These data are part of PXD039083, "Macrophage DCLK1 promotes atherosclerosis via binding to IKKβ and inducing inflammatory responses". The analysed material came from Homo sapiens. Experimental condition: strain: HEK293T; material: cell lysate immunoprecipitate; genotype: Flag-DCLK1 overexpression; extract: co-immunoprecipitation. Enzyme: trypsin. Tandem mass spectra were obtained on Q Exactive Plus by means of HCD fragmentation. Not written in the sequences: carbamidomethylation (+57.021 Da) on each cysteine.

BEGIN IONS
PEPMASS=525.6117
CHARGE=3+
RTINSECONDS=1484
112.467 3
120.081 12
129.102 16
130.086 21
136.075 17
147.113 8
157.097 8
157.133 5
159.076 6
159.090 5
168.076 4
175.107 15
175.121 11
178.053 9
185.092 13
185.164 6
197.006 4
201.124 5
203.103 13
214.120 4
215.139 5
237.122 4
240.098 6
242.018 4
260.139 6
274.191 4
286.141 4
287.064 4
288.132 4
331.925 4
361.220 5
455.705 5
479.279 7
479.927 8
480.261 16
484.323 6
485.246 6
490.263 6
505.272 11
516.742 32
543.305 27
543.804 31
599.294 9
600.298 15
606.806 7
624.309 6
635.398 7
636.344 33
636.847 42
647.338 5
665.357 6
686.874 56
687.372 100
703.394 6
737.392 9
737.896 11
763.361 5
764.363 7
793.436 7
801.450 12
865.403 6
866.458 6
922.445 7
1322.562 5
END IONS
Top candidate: TTTWQRPTLESVR - very strong
PTMs: none | Calculated mass: 1573.8213 Da | Precursor error: -5.1 ppm | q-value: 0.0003 | Taxon: Homo sapiens
Ions assigned: 175.121: y1 | 274.191: y2 | 361.220: y3 | 490.263: y4 | 801.450: y7 | 479.279: y8 2+ | 543.305: y9 2+ | 636.344: y10 2+ | 686.874: y11 2+ | 737.392: y12 2+ | 203.103: b2 | 237.122: y4-NH3 2+ | 687.372: y6-NH3 | 185.092: b2-H2O | 286.141: b3-H2O | 599.294: b10-NH3 2+ | 175.107: a2 | 215.139: int. TL | 159.090: immonium W | 543.804: y9 2+ isotope | 636.847: y10 2+ isotope | 737.896: y12 2+ isotope